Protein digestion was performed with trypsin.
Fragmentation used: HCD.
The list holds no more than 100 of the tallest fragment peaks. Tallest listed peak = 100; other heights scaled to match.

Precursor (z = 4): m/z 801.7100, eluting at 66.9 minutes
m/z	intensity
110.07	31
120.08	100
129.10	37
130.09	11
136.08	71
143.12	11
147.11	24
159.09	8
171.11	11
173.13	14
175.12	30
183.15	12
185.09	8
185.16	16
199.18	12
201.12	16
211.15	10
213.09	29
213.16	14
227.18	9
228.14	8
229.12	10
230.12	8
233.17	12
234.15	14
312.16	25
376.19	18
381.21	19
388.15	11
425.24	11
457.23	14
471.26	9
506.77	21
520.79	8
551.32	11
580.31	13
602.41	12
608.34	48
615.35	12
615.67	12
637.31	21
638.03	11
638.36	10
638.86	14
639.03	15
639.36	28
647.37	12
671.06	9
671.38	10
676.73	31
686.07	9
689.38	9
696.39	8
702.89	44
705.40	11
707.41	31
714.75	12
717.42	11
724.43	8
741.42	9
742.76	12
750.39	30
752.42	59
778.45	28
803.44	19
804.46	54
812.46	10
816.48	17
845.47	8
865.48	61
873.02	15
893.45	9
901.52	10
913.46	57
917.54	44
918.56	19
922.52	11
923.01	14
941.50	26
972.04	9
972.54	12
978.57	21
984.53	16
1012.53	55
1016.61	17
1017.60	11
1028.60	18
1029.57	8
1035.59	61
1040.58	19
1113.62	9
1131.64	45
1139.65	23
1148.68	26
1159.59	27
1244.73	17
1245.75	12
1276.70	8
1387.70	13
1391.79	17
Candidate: LREGATLAEVVHQVKPDVLLGLSAVGGLFSK (confidence 0.99)
Modified residues: none
Elemental formula: C145H243N39O42
Calculated monoisotopic mass: 3202.8078 Da
Precursor mass error: +1.0 ppm
Observed mass: 3202.811 Da
Matched peaks:
147.11	y1
234.15	y2
381.21	y3
551.32	y5
608.34	y6
707.41	y7
778.45	y8
865.48	y9
978.57	y10
1035.59	y11
1148.68	y12
741.42	b7
812.46	b8
941.50	b9
471.26	b9²⁺
1040.58	b10
520.79	b10²⁺
1139.65	b11
1276.70	b12
638.86	b12²⁺
702.89	b13²⁺
752.42	b14²⁺
816.48	b15²⁺
922.52	b17²⁺
615.35	b17³⁺
972.04	b18²⁺
686.07	b19³⁺
742.76	b21³⁺
129.10	y1-H2O
130.09	y1-NH3
1131.64	y12-NH3
1244.73	y13-NH3
143.12	internal LG-CO
171.11	internal LG
173.13	internal LS-CO
185.09	internal PD-CO
185.16	internal VL-CO
199.18	internal LL-CO
201.12	internal LS
213.09	internal PD
213.16	internal VL
227.18	internal LL
228.14	internal QV
229.12	internal EV
230.12	internal GAT
312.16	internal PDV
425.24	internal PDVL
110.07	immonium H
120.08	immonium F
972.54	b18²⁺ iso1